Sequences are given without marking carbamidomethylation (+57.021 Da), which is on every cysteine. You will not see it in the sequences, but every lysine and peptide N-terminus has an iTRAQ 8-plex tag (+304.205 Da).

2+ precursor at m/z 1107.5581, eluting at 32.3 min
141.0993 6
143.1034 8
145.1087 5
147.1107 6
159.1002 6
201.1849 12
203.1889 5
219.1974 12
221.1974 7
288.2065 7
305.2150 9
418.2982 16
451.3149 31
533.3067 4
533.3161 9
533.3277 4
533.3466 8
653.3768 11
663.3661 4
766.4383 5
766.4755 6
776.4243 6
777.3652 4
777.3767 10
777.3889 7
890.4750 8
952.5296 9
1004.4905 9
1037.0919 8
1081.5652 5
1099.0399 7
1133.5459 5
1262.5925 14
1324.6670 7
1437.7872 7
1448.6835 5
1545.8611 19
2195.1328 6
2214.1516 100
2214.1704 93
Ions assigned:
418.30: b1
451.31: y1
533.33: b2
653.38: y3
766.48: y4
777.39: b4
890.48: b5
952.53: y5
1081.57: y6
1099.04: prec-NH3 2+
1133.55: b7
1262.59: b8
1324.67: y8
1448.68: b9
Interpretation: LN[+0.9840]EDINEEWISDK
Chance of being right: 0.99
Modified residues: deamidation on N2 | Molecular formula: C83[13C]14H152N22[15N]2O34 | Theoretical neutral mass: 2213.1313 Da | Precursor error: -13.4 ppm | Matched intensity: 27% | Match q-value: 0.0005 | Precursor neutral mass: 2213.102 Da | Order taken from the database: E3-D4, N6-E7, S11-D12

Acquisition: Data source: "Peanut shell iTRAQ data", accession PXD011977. The sample originates from Arachis hypogaea. The sample: run type: fraction series; material: shell; extract: high-pH reversed-phase peptide fraction; itraq channels: mixed treatment conditions. The digestion used trypsin. The mass spectrometer was TripleTOF 5600.